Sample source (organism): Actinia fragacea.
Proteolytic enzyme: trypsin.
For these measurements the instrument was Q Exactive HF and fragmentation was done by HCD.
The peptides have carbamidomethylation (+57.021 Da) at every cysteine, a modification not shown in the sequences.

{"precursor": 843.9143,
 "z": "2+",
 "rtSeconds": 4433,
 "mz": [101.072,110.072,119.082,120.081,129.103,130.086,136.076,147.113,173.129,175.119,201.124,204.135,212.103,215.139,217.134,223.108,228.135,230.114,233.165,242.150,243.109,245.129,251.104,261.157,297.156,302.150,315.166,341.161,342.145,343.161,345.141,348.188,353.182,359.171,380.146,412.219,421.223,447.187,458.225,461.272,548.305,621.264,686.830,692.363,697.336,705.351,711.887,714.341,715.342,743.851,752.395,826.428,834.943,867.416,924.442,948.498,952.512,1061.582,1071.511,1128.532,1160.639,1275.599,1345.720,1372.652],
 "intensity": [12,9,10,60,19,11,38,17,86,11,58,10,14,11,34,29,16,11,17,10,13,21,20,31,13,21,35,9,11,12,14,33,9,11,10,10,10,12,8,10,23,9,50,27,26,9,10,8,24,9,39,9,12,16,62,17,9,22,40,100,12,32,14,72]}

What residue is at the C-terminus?
Lysine, symbol K.

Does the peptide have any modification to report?
None to report.

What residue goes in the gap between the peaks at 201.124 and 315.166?
The two peaks differ by 114.042; this matches asparagine (N), residue mass 114.043.

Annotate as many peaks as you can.
147.11 y1+ | 204.14 y2+ | 261.16 y3+ | 348.19 y4+ | 461.27 y5+ | 548.31 y6+ | 752.40 y8+ | 867.42 y9+ | 924.44 y10+ | 1071.51 y11+ | 1128.53 y12+ | 1275.60 y13+ | 1372.65 y14+ | 686.83 y14++ | 743.85 y15++ | 201.12 b2+ | 315.17 b3+ | 412.22 b4+ | 129.10 y1-H2O+ | 130.09 y1-NH3+ | 297.16 b3-H2O+ | 173.13 a2+ | 212.10 int. NP | 217.13 int. PF-CO | 228.14 int. IN | 245.13 int. PF | 302.15 int. PFG | 359.17 int. NPF | 621.26 int. PFGFGD | 120.08 imm. F

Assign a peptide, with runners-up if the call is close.
SINPFGFGDGFSLSGGK (confident)

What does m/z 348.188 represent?
You are looking at y4+ at m/z 348.188, which corresponds to the last 4 residues (SGGK), charge 1+.

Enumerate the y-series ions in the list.
y1, y2, y3, y4, y5, y6, y8, y9, y10, y11, y12, y13, y14 and y15.